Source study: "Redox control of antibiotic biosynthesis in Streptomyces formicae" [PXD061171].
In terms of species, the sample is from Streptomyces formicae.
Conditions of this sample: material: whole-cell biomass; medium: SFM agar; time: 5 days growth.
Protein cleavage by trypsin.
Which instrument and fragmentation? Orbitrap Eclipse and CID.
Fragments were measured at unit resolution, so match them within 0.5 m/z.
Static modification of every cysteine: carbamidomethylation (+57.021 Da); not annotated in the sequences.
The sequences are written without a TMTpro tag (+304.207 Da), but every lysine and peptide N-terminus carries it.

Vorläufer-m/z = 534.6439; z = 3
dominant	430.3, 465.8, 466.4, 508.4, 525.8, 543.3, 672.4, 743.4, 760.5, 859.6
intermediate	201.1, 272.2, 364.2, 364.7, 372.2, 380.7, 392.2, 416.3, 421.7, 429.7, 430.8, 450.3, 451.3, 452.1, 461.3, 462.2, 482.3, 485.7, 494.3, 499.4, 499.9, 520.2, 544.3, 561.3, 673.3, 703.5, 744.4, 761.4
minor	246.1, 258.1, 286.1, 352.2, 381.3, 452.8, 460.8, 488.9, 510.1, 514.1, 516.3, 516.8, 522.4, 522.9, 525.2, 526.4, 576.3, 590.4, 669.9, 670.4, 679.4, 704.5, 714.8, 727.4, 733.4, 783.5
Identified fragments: [(246.1, "y2 +AR"), (543.3, "y5 +PSI"), (672.4, "y6 +E"), (743.4, "y7 +A"), (372.2, "y7(2+)"), (450.3, "y9(2+) +GV"), (590.4, "b3 +VDA"), (703.5, "b4 +L"), (760.5, "b5 +G"), (380.7, "b5(2+)"), (859.6, "b6 +V"), (430.3, "b6(2+)"), (465.8, "b7(2+) +A"), (544.3, "y5 isotope"), (673.3, "y6 isotope"), (704.5, "b4 isotope"), (744.4, "y7 isotope"), (761.4, "b5 isotope")]
Candidate sequences: {"VDALGVAEPSIAR": "99%"}
Modified residues: only the fixed ones
Formula: C64[13C]7H121N17[15N]2O22
Monoisotopic mass: 1600.9109 Da
Precursor error: -0.6 ppm
Explained intensity: 61%
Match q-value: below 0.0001
Precursor neutral mass: 1600.910 Da